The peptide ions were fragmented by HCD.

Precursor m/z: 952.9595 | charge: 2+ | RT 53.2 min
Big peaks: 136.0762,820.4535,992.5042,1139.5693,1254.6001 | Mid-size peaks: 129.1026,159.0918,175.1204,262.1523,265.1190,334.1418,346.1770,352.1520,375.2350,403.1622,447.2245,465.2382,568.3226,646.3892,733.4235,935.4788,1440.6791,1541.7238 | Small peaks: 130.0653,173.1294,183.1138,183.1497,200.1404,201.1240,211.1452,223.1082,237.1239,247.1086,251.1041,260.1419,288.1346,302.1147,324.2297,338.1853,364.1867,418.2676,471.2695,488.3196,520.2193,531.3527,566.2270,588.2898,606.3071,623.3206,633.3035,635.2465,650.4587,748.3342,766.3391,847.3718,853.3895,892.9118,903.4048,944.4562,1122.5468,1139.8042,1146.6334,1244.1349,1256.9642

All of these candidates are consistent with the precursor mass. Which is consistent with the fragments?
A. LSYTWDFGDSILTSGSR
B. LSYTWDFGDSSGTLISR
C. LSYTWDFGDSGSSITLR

Choose B, LSYTWDFGDSSGTLISR.

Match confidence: confident, 99%
Interpreted peaks:
y1: 175.1204
y2: 262.1523
y3: 375.2350
y4: 488.3196
y6: 646.3892
y7: 733.4235
y8: 820.4535
y9: 935.4788
y10: 992.5042
y11: 1139.5693
y12: 1254.6001
y13: 1440.6791
y14: 1541.7238
b2: 201.1240
b3: 364.1867
b4: 465.2382
b6: 766.3391
y11-NH3: 1122.5468
b2-H2O: 183.1138
b3-H2O: 346.1770
b4-H2O: 447.2245
b5-H2O: 633.3035
b6-H2O: 748.3342
a2: 173.1294
SY-CO internal: 223.1082
YT-CO internal: 237.1239
YT-H2O internal: 247.1086
SY internal: 251.1041
TW-CO internal: 260.1419
YT internal: 265.1190
TW internal: 288.1346
WD internal: 302.1147
SYT-H2O internal: 334.1418
SYT internal: 352.1520
TWD internal: 403.1622
YTWD internal: 566.2270
imm. Y: 136.0762
imm. W: 159.0918